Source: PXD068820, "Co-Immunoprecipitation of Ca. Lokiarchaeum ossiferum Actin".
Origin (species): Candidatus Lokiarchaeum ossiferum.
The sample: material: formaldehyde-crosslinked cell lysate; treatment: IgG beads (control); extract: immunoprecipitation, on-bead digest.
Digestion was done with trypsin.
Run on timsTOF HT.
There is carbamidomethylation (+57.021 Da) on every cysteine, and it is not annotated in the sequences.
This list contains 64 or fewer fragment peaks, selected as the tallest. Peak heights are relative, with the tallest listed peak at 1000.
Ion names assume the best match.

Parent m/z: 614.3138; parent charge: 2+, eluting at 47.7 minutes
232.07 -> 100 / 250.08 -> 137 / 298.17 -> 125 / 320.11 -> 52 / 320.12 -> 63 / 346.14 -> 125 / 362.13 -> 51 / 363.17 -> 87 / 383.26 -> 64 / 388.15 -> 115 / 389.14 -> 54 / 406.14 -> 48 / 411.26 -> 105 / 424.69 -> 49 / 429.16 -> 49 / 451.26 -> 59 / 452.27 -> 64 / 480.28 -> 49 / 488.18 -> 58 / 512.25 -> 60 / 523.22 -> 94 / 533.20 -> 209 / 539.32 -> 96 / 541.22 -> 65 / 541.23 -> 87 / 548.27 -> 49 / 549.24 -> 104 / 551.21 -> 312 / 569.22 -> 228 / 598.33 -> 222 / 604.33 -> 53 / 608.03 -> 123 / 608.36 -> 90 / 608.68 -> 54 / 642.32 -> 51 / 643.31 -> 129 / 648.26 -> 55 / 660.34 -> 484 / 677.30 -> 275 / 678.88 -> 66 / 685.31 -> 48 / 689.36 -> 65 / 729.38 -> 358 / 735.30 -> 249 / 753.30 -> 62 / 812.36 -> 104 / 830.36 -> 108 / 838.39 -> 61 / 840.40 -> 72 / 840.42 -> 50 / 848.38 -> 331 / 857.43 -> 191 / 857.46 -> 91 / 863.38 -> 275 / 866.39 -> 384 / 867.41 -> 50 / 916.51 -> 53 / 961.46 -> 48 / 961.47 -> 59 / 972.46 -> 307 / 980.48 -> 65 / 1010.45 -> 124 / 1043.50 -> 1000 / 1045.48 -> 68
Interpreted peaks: {"y_4": 598.33, "y_5 +M": 729.38, "y_6 +Q": 857.43, "y_7 +D": 972.46, "y_8 +A": 1043.50, "y_6-NH3": 840.40}
Likeliest peptide: AIADQMFYIR
Assignment confidence: 99%
Modified residues: none | Calculated monoisotopic mass: 1226.6118 Da | Precursor error: +1.0 ppm | Intensity explained: 25% | Cleavages seen: 5 of 9 | From protein: Vitamin B12 import ATP-binding protein BtuD (NEF87_001750, A0ABY6HPL8) | Protein's organism: Candidatus Lokiarchaeum | Neutral mass: 1226.613 Da